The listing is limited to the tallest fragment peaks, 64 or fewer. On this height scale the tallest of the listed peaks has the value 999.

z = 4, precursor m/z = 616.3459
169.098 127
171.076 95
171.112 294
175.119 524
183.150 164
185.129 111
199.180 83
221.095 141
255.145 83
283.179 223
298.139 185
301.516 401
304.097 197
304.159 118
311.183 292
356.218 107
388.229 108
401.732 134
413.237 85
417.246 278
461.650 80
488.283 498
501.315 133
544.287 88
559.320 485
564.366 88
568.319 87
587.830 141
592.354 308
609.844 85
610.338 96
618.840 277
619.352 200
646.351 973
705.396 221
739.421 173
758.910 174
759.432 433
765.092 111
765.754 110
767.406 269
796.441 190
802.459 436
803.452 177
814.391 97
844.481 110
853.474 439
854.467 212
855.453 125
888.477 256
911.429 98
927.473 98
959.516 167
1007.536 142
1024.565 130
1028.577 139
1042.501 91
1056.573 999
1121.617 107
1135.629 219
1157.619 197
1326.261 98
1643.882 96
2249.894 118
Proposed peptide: AVPGRPLAFGGPGKTPAEISAALER (98%)
Calculated mass: 2461.3441 Da | Precursor neutral mass: 2461.354 Da | Residues the ladder does not order: A1-V2, P3-K14
Peaks accounted for: y10 at 1056.573, y6 at 646.351, y1 at 175.119, y4 at 488.283, y5 at 559.320, y7 at 759.432, int PGRPLA at 592.354, b2 at 171.112, int PGR at 311.183, y3 at 417.246, y8 at 888.477, int PGK at 283.179, b24-H2O++ at 1135.629, y11 at 1157.619, int PAE at 298.139, y9 at 959.516, int PA at 169.098, y2 at 304.159, int LA at 185.129

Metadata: Sample species: Streptomyces peucetius subsp. caesius. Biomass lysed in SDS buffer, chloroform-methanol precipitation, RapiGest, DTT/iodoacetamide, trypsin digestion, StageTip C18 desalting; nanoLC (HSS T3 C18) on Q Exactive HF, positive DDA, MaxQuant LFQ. For digestion, trypsin was used. The fragmentation method was HCD, and the measurements were made on Q Exactive HF.